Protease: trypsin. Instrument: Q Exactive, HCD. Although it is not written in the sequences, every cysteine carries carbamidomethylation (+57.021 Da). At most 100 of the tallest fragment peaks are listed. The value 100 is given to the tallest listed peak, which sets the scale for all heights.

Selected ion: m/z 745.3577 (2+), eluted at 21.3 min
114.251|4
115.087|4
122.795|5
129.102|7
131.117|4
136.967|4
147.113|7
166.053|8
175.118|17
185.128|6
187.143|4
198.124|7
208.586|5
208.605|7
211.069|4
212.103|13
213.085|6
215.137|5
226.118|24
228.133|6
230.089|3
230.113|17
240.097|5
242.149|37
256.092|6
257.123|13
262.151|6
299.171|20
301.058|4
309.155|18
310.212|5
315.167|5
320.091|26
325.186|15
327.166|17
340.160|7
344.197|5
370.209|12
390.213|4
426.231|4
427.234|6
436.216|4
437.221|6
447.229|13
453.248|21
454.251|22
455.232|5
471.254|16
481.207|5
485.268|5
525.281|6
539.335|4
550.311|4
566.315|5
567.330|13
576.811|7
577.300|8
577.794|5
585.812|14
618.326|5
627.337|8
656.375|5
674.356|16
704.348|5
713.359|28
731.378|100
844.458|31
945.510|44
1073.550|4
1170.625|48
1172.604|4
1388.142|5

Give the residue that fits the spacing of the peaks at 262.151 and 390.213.
The difference is 128.062, which corresponds to glutamine (Q), residue mass 128.059.

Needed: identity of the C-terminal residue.
R, that is, arginine.

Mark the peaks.
175.118 [y1], 187.143 [internal TI-CO], 198.124 [internal PQ-CO], 212.103 [internal QT-H2O], 215.137 [internal TI], 226.118 [internal PQ], 228.133 [internal IGG], 230.113 [internal QT], 256.092 [b3-CH4SO], 262.151 [y2], 299.171 [internal IGQ], 309.155 [internal PQT-H2O], 320.091 [b3], 327.166 [internal PQT], 390.213 [y3], 447.229 [y4], 481.207 [b5-CH4SO], 576.811 [y12-H2O²⁺], 577.300 [y12-NH3²⁺], 585.812 [y12²⁺], 674.356 [y7], 713.359 [y8-H2O], 731.378 [y8], 844.458 [y9], 945.510 [y10], 1170.625 [y12]

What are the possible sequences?
GDM[+15.9949]PQTIGGGIGQSR - 99%

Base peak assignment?
Assignment for m/z 731.378: y8, i.e. the last 8 residues (GGGIGQSR), charge 1+.

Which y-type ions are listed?
y1, y2, y3, y4, y7, y8, y9, y10 and y12.

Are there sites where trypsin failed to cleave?
Missed cleavages: none.